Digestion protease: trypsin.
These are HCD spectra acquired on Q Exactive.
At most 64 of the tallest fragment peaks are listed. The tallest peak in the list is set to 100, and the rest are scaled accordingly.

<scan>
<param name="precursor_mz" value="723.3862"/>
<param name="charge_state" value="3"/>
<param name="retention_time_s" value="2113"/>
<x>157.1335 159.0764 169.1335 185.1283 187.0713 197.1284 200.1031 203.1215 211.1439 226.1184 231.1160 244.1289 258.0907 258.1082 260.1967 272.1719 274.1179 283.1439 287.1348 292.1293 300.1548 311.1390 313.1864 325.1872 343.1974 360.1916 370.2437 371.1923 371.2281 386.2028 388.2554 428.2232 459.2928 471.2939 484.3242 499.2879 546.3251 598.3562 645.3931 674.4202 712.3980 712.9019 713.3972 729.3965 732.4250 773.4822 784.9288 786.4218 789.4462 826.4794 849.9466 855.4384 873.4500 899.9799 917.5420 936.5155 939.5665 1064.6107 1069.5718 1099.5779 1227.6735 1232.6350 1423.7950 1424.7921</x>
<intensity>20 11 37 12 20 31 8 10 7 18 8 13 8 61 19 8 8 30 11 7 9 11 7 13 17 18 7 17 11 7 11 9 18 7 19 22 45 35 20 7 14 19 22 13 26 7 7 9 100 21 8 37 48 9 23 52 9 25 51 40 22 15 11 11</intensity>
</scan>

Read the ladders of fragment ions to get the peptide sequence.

Precursor record: m/z 723.3862 | charge 3+ | neutral mass 2167.137 Da.

The y series goes from the C-terminus, and its starting value is water plus a proton (19.018):
y2 260.1967: +241.1789 = a gap consistent with K + L/I
y3 388.2554: +128.0587 = Q
y4 459.2928: +71.0374 = A
y5 546.3251: +87.0323 = S
y6 645.3931: +99.0680 = V
y7 732.4250: +87.0319 = S
y8 789.4462: +57.0212 = G
y9 936.5155: +147.0693 = F
y10 1099.5779: +163.0624 = Y
Taking the last y ion from MH+ leaves 1068.57 = a gap, left open

We read the b series from the N-terminus, starting from a proton (1.007):
b? 386.2028: +385.1955 = a gap, left open
b? 499.2879: +113.0851 = L/I
b? 598.3562: +99.0683 = V
b? 729.3965: +131.0403 = M
b? 786.4218: +57.0253 = G
b? 873.4500: +87.0282 = S
b? 1069.5718: +196.1218 = a gap consistent with P + V
b? 1232.6350: +163.0632 = Y

That gives [gap 385.1955]LVMGS[gap 196.1218]YFGSVSAQ[gap 241.1789]; these steps do not settle the rest. Read L as L or I.

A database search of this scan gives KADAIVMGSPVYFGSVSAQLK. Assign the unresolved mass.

385.1955 = KADA (calculated 385.196)
196.1218 = PV (calculated 196.121)
241.1789 = LK (calculated 241.179)
Its calculated mass is 2167.135 Da, and the precursor gives 2167.137.

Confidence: firm, 99%
Ion assignments:
789.45  y(8)
258.11  int. ADA
936.52  y(9)
1069.57  b(11)
873.45  b(9)
546.33  y(5)
1099.58  y(10)
855.44  b(17)++
169.13  int. PV-CO
598.36  b(6)
197.13  int. PV
283.14  int. YF-CO
732.43  y(7)
499.29  b(5)
187.07  int. AD
645.39  y(6)
157.13  int. AI-CO
260.20  y(2)
226.12  int. GSV-H2O
360.19  int. PVY
459.29  y(4)
371.19  int. ADAI
1232.64  b(12)
244.13  int. GSV
729.40  b(7)
185.13  int. AI
388.26  y(3)
371.23  y(3)-NH3
311.14  int. YF
159.08  int. SA
287.13  int. SAQ
203.12  int. VM-CO
300.15  int. DAI
428.22  b(9)-H2O++
786.42  b(8)
231.12  int. VM
274.12  int. FGS-H2O
200.10  int. AQ
386.20  b(4)
313.19  int. AQL
370.24  y(3)-H2O
292.13  int. FGS
471.29  a(5)